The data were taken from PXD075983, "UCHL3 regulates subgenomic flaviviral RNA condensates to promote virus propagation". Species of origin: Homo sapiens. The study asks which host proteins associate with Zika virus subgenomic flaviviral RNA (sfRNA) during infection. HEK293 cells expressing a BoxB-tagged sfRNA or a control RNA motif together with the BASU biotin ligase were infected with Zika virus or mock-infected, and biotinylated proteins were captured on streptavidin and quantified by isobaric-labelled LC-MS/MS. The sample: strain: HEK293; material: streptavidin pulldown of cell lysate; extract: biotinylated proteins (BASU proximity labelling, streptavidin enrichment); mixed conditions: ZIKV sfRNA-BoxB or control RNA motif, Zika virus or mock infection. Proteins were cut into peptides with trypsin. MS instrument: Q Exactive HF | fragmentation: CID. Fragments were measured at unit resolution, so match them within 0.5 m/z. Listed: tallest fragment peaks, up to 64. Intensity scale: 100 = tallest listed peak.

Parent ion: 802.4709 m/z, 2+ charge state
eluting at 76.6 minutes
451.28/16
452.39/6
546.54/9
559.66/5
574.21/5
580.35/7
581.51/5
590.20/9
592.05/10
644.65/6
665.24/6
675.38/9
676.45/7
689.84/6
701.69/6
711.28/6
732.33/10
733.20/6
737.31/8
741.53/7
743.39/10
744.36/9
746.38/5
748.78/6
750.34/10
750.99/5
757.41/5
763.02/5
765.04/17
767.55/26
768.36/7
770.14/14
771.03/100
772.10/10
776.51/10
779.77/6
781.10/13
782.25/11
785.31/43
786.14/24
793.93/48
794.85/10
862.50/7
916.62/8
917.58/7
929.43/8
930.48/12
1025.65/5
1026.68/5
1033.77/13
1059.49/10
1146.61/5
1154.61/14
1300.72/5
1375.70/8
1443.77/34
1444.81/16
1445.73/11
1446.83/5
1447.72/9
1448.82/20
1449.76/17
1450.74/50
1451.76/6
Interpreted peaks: 451.28 y1+; 452.39 y1+ 13C; 546.54 b2+; 580.35 y2+; 675.38 b3+; 743.39 y3+; 793.93 p-H2O++; 929.43 y4+
Ranked matches:
1) IK(+304.21)EWYEK(+304.21) (0.80)